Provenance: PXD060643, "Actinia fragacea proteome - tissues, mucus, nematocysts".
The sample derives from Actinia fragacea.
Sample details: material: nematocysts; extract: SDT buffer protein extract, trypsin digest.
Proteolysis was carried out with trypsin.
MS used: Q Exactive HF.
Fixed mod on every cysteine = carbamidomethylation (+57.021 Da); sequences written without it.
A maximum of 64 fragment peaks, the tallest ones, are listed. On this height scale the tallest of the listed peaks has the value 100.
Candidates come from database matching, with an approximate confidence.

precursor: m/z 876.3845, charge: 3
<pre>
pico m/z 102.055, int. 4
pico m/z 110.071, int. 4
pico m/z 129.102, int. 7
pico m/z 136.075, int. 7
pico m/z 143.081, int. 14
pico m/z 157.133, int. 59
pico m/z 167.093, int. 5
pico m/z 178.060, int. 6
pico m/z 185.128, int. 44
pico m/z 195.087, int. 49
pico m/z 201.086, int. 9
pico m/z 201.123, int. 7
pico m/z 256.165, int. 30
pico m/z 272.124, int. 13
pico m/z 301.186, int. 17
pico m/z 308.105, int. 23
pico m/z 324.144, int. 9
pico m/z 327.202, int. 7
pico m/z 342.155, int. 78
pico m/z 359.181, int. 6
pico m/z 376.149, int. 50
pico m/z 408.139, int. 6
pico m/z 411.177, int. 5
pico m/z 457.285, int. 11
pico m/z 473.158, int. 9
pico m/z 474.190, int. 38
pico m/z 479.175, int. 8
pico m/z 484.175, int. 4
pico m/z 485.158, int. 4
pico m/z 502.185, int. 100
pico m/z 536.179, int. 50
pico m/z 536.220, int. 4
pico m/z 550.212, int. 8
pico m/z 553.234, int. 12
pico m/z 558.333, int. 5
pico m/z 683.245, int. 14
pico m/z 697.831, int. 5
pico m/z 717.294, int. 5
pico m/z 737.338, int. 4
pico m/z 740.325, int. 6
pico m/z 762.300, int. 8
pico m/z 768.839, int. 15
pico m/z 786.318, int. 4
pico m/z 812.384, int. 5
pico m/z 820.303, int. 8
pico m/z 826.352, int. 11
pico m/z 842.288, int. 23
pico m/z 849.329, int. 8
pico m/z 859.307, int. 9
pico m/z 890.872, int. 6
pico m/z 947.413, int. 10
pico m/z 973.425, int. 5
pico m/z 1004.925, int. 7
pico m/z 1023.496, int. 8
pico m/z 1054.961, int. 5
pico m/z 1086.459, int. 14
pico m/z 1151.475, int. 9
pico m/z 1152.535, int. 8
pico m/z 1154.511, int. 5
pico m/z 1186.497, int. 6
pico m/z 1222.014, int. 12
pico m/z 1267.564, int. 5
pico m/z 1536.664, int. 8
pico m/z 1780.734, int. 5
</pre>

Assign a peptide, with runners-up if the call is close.
AIAAEYDIEDGPDDEGNM(+15.99)FTRPGK (very likely)

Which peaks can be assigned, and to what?
y3 at 301.186 | y4 at 457.285 | y5 at 558.333 | y9 at 1023.496 | y10 at 1152.535 | y11 at 1267.564 | y13++ at 740.325 | y14 at 1536.664 | y14++ at 768.839 | y15++ at 826.352 | y16 at 1780.734 | y16++ at 890.872 | y17++ at 947.413 | y18++ at 1004.925 | y19++ at 1086.459 | y21++ at 1186.497 | y22++ at 1222.014 | b2 at 185.128 | b3 at 256.165 | b4 at 327.202 | y1-H2O at 129.102 | a2 at 157.133 | AAE internal at 272.124 | EYD internal at 408.139 | AEYD internal at 479.175 | Imm-E at 102.055 | Imm-Y at 136.075

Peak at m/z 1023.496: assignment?
At m/z 1023.496 the ion is y9, which denotes the last 9 residues (GNMFTRPGK), charge 1+.